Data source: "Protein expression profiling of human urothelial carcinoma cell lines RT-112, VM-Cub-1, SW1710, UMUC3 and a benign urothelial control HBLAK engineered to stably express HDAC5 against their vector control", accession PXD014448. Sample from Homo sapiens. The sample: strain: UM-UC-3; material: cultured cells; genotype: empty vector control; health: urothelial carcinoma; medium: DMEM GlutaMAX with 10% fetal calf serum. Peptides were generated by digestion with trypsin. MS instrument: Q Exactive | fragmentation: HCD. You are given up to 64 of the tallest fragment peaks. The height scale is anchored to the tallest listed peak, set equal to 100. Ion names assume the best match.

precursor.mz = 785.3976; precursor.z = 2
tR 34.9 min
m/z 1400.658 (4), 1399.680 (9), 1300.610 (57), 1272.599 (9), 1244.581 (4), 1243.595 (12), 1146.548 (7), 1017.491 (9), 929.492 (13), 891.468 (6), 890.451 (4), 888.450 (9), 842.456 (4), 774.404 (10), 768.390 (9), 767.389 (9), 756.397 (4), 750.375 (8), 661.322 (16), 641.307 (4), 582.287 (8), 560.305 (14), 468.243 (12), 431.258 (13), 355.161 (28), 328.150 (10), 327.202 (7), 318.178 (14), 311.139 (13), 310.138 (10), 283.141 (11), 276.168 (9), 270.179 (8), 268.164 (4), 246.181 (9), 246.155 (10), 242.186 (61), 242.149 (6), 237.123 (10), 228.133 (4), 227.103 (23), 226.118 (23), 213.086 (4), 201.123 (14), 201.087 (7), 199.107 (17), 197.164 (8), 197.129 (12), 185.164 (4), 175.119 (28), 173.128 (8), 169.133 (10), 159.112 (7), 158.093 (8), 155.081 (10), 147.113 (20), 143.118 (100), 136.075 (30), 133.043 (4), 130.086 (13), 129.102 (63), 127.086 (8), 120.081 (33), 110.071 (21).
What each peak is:
175.119	y1
246.155	y2
661.322	y6
774.404	y7
888.450	y8
1017.491	y9
1146.548	y10
1243.595	y11
1300.610	y12
1399.680	y13
270.179	b2
327.202	b3
158.093	y1-NH3
756.397	y7-H2O
143.118	a1
242.186	a2
Top hit: [+57.0215]-IVGPEENLSQAEAR (prob. 0.85)
Modified residues: carbamidomethylation on the N-terminus
Elemental formula: C65H108N20O25
Calculated mass: 1568.7794 Da
Mass error: +0.8 ppm
Backbone bonds with an ion: 10 of 13
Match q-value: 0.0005
Protein: Procollagen-lysine,2-oxoglutarate 5-dioxygenase 2 (PLOD2, O00469)
Protein positions: 359-372
Taxon: Homo sapiens
Precursor neutral mass: 1568.781 Da